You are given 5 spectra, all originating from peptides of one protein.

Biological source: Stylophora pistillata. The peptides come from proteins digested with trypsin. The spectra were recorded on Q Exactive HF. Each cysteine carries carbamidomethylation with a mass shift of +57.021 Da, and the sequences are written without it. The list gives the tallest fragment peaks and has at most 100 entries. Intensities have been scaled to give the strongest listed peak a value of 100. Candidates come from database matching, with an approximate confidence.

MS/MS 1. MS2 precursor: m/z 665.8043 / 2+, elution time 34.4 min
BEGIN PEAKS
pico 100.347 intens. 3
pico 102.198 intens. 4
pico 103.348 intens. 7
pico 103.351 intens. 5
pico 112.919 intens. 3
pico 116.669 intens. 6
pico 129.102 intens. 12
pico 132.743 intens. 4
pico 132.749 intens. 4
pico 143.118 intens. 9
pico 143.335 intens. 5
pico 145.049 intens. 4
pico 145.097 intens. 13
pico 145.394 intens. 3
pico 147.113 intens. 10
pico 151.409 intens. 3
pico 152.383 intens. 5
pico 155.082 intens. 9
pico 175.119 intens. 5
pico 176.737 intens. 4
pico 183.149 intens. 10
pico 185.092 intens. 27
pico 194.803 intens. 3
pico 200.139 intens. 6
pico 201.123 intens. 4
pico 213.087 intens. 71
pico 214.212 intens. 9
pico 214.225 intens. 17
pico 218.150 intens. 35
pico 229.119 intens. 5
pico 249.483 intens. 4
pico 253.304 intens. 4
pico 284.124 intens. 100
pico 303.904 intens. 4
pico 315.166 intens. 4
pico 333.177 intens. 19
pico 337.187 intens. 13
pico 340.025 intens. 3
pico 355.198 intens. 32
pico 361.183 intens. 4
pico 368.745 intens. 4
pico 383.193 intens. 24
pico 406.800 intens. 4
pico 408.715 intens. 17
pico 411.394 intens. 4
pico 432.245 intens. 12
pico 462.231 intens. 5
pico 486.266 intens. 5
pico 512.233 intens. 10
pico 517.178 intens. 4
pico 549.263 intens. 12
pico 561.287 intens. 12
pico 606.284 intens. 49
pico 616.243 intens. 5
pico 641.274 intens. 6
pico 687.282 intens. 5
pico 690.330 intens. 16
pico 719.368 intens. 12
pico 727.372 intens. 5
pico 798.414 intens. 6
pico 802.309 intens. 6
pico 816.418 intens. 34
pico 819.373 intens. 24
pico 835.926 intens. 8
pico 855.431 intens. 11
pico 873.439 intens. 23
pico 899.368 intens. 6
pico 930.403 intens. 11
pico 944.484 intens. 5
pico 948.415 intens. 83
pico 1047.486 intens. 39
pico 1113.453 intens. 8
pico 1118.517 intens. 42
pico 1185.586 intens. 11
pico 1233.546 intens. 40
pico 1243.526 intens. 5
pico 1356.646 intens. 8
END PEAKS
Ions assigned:
mz,ion
147.113,y1 +K
218.150,y2 +A
333.177,y3 +D
432.245,y4 +V
561.287,y5 +E
690.330,y6 +E
819.373,y7 +E
948.415,y8 +E
1047.486,y9 +V
1118.517,y10 +A
1233.546,y11 +D
213.087,b2 +PD
284.124,b3 +A
383.193,b4 +V
512.233,b5 +E
641.274,b6 +E
899.368,b8 +EE
1113.453,b10 +VD
129.102,y1-H2O
200.139,y2-H2O
201.123,y2-NH3
315.166,y3-H2O
930.403,y8-H2O
185.092,a2
355.198,a4
229.119,internal VE
517.178,internal EEEE
Call: PDAVEEEEVDAK (prob. 99%)

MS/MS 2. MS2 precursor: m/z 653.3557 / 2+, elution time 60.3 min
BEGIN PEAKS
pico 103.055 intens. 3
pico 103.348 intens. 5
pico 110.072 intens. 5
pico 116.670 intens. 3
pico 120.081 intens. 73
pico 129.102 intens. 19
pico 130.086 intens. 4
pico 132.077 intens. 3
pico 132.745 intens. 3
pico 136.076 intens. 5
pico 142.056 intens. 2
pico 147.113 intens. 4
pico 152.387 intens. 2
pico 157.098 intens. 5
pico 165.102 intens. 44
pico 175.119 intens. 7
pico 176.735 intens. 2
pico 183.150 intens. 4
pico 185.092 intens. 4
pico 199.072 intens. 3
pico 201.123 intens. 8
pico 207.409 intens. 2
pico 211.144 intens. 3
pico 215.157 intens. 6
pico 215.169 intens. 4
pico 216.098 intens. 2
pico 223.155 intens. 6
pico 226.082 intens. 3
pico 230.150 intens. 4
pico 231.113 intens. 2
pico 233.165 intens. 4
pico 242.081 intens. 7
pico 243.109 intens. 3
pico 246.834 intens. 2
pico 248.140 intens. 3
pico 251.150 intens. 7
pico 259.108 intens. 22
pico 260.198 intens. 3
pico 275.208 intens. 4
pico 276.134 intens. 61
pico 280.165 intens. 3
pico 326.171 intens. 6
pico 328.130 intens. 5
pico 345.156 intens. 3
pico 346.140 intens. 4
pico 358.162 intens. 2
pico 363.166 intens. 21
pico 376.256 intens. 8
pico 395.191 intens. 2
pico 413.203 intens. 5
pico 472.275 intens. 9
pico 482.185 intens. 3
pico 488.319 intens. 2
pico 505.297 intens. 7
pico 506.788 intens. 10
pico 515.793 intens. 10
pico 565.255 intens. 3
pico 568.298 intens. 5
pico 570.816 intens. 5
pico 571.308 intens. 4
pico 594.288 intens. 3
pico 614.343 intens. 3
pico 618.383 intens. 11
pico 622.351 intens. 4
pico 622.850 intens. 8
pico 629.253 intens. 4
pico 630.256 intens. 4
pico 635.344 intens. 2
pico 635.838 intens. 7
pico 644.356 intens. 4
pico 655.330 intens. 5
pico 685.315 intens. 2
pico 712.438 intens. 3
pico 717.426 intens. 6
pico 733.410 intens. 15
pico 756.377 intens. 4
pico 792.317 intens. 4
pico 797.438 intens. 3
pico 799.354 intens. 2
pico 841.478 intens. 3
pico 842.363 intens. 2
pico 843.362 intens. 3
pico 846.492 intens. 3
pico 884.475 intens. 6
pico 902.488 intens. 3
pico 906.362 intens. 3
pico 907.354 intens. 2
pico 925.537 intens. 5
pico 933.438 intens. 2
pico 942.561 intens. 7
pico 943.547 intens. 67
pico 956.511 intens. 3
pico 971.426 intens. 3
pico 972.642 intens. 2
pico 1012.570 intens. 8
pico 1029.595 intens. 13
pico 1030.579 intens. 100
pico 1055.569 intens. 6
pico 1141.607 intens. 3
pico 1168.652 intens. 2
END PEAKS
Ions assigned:
mz,ion
147.113,y1 +K
275.208,y2 +K
376.256,y3 +T
505.297,y4 +E
618.383,y5 +I
733.410,y6 +N(+0.98)
846.492,y7 +I
943.547,y8 +P
472.275,y8²⁺
1030.579,y9 +S
515.793,y9²⁺
276.134,b2 +FQ
363.166,b3 +S
129.102,y1-H2O
130.086,y1-NH3
925.537,y8-H2O
1012.570,y9-H2O
506.788,y9-H2O²⁺
570.816,y10-H2O²⁺
259.108,b2-NH3
345.156,b3-H2O
346.140,b3-NH3
248.140,a2
644.356,precursor-H2O²⁺
157.098,internal SP-CO
183.150,internal PI-CO
185.092,internal SP
211.144,internal PI
216.098,internal QS
230.150,internal TK
326.171,internal PIN(+0.98)
358.162,internal N(+0.98)IE
413.203,internal SPIN(+0.98)
568.298,internal PIN(+0.98)IE
120.081,imm F
Call: FQSPIN(+0.98)IETKK (prob. 99%)

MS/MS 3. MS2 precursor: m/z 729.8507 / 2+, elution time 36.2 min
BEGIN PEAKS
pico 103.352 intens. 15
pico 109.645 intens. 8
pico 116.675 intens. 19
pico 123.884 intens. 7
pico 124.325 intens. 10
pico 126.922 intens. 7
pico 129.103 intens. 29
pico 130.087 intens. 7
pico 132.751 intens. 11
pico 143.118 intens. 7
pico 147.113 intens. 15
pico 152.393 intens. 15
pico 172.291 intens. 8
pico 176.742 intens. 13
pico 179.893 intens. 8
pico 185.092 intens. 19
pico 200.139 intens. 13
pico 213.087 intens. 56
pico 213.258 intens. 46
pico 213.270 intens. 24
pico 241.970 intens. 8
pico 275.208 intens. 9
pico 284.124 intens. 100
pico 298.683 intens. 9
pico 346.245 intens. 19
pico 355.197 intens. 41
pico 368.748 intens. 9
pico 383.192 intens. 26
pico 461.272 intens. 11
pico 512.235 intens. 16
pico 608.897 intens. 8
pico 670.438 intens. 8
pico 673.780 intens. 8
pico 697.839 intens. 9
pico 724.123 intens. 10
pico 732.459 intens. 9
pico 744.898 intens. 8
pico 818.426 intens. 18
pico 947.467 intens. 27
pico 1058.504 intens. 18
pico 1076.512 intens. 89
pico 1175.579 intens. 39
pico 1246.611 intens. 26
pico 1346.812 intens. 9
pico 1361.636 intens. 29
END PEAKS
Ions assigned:
mz,ion
147.113,y1 +K
275.208,y2 +K
346.245,y3 +A
461.272,y4 +D
818.426,y7 +EEV
947.467,y8 +E
1076.512,y9 +E
1175.579,y10 +V
1246.611,y11 +A
1361.636,y12 +D
213.087,b2 +PD
284.124,b3 +A
383.192,b4 +V
512.235,b5 +E
129.103,y1-H2O
130.087,y1-NH3
1058.504,y9-H2O
185.092,a2
355.197,a4
200.139,internal AK
Call: PDAVEEEEVDAKK (prob. 99%)

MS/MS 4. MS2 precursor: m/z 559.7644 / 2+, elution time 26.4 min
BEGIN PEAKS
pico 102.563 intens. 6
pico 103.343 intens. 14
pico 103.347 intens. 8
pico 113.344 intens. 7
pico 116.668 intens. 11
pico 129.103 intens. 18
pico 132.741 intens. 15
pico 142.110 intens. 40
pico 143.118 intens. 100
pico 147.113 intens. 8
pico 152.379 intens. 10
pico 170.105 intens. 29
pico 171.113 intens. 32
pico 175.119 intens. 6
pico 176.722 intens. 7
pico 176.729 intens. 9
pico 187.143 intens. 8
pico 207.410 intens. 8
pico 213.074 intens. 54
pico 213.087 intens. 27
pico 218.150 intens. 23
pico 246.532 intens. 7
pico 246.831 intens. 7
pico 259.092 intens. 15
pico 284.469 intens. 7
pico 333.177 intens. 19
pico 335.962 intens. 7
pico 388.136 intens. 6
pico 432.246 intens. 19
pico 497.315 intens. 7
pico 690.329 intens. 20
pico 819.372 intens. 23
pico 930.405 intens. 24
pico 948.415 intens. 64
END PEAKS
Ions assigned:
mz,ion
147.113,y1 +K
218.150,y2 +A
333.177,y3 +D
432.246,y4 +V
690.329,y6 +EE
819.372,y7 +E
948.415,y8 +E
171.113,b2 +AV
129.103,y1-H2O
930.405,y8-H2O
143.118,a2
259.092,internal EE
388.136,internal EEE
Call: AVEEEEVDAK (prob. 99%)

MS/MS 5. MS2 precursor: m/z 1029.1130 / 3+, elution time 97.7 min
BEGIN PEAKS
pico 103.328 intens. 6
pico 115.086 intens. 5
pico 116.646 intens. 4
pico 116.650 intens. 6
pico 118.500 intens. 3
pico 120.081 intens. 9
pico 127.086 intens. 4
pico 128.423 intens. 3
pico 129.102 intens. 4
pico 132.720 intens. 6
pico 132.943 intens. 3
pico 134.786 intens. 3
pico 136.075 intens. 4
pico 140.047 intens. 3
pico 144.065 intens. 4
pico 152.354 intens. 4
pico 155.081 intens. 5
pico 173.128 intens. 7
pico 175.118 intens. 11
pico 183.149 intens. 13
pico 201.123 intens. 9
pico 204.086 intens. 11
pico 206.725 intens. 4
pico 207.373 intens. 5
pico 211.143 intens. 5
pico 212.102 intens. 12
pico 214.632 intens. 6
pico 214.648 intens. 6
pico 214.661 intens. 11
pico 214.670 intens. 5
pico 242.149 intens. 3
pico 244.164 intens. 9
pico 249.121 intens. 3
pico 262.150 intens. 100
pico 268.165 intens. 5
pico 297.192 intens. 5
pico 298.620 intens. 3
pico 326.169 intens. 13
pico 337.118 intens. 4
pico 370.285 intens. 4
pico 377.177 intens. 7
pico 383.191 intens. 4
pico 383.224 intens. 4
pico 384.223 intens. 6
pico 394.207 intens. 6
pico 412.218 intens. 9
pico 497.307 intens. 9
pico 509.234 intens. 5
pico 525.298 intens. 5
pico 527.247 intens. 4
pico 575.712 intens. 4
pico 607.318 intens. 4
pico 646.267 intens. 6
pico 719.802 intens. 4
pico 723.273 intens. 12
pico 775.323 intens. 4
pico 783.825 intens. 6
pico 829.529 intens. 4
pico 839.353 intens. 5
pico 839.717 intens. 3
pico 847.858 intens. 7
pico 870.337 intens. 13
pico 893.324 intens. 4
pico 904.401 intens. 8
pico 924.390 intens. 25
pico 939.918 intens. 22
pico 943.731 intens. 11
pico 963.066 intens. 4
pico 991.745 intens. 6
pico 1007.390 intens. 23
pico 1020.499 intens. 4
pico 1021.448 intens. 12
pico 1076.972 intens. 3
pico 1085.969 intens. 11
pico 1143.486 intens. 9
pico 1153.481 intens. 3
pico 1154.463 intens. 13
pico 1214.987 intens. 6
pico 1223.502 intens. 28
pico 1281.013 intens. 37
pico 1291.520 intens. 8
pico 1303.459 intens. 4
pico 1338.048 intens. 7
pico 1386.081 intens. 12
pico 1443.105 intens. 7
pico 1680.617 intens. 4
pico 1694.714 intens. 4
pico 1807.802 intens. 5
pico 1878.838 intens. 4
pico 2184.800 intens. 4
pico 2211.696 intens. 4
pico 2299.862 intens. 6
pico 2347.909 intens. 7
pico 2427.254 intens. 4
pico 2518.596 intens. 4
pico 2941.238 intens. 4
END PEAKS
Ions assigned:
mz,ion
175.118,y1 +R
262.150,y2 +S
377.177,y3 +N(+0.98)
723.273,y6 +GCE
870.337,y7 +F
1007.390,y8 +H
1154.463,y9 +F
1291.520,y10 +H
646.267,y10²⁺
719.802,y11²⁺ +F
783.825,y12²⁺ +Q
1694.714,y13 +Q
847.858,y13²⁺
1807.802,y14 +L
904.401,y14²⁺
1878.838,y15 +A
939.918,y15²⁺
1021.448,y16²⁺ +Y
1085.969,y17²⁺ +E
1143.486,y18²⁺ +D
1223.502,y19²⁺ +C
1281.013,y20²⁺ +D
1386.081,y22²⁺ +PL
1443.105,y24²⁺ +GG
201.123,b2 +LS
412.218,b5 +GGP
525.298,b6 +L
775.323,y12-NH3²⁺
839.353,y13-NH3²⁺
1076.972,y17-H2O²⁺
1214.987,y19-NH3²⁺
394.207,b5-H2O
173.128,a2
384.223,a5
497.307,a6
127.086,internal GP-CO
155.081,internal GP
183.149,internal PL-CO
211.143,internal PL
212.102,internal GGP
242.149,internal LQ
268.165,internal GPL
326.169,internal PLD
383.191,internal GPLD
120.081,imm F
136.075,imm Y
Call: LSGGPLDCDEYALQQFHFHFGCEN(+0.98)SR (prob. 99%)

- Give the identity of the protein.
  carbonic anhydrase (CA2, C0IX24).

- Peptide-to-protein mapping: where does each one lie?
  FQSPINIETKK (43-53), LSGGPLDCDEYALQQFHFHFGCENSR (97-122), PDAVEEEEVDAK (228-239), PDAVEEEEVDAKK (228-240), AVEEEEVDAK (230-239).

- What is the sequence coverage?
  The coverage comes to 50 of 316 residues, or 16%.